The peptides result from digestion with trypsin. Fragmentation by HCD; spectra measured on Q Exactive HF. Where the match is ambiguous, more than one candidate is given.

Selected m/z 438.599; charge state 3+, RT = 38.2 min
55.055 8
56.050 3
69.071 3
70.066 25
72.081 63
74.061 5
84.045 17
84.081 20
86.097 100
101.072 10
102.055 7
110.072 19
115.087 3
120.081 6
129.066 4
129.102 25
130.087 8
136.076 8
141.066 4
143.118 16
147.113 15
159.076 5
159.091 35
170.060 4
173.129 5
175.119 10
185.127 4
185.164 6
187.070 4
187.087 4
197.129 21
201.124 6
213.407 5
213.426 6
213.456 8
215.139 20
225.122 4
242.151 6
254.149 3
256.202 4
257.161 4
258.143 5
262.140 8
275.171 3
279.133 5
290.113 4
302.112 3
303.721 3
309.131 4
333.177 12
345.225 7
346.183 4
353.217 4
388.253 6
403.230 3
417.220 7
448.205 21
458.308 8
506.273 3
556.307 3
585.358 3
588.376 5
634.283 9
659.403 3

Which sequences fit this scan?
IKADQVATVLQK
How sure: 98%

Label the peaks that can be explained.
| m/z | ion |
|---|---|
| 86.097 | Imm-L/I |
| 72.081 | Imm-V |
| 129.102 | y1-H2O+ |
| 84.081 | Imm-K-NH3 |
| 84.045 | Imm-Q-NH3 |
| 147.113 | y1+ |
| 101.072 | Imm-Q |
| 130.087 | y1-NH3+ |
| 388.253 | y3+ |
| 74.061 | y1++ |
| 588.376 | y5+ |
| 258.143 | y2-NH3+ |
| 257.161 | y2-H2O+ |
| 275.171 | y2+ |
| 556.307 | b5+ |
| 659.403 | y6+ |

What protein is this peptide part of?
Protein GrpE (grpE, A0ABM9MM34), residues 172 to 183.

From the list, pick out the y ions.
y1, y2, y3, y5 and y6.

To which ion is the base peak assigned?
The annotation at m/z 86.097 is Imm-L/I, which stands for the immonium ion of leucine or isoleucine.

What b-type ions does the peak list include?
b5.